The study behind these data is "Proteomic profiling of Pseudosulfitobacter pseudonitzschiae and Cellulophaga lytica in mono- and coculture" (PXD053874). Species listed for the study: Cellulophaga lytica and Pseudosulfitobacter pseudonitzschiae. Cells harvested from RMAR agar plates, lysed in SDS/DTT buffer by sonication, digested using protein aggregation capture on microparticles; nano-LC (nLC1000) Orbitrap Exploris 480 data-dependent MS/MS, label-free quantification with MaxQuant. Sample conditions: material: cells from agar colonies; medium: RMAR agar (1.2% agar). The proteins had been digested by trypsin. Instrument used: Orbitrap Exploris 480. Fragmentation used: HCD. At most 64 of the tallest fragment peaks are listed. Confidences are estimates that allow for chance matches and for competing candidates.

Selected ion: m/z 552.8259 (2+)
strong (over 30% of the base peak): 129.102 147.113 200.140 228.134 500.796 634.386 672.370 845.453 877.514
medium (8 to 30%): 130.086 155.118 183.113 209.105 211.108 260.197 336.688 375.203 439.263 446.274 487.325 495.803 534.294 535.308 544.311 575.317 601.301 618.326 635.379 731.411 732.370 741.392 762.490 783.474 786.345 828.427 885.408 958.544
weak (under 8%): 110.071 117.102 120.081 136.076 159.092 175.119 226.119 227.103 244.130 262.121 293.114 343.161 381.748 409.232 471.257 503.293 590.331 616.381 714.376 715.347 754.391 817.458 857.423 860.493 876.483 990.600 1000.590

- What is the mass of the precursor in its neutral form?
  From (m/z − 1.00728) × 2 we get 1103.637 Da.

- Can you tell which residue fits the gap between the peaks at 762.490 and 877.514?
  Gap: 115.024 | Match: aspartate (D) | Residue mass: 115.027

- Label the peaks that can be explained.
  Imm-F at 120.08, y1-H2O at 129.10, y1-NH3 at 130.09, y1 at 147.11, a2 at 200.14, b2-NH3 at 211.11, b2 at 228.13, int DK at 244.13, y2 at 260.20, int FN at 262.12, b3 at 343.16, int FNL at 375.20, y6²⁺ at 381.75, y7²⁺ at 439.26, b4 at 471.26, y4 at 487.33, y8²⁺ at 495.80, p-NH3²⁺ at 544.31, a5 at 590.33, b5-NH3 at 601.30, b5 at 618.33, b6-NH3 at 715.35, b6 at 732.37, y6 at 762.49, a7 at 817.46, b7-NH3 at 828.43, b7 at 845.45, y7-NH3 at 860.49, y7 at 877.51, b8 at 958.54, y8 at 990.60

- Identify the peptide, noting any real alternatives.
  1. NLDKFNLIK | 0.99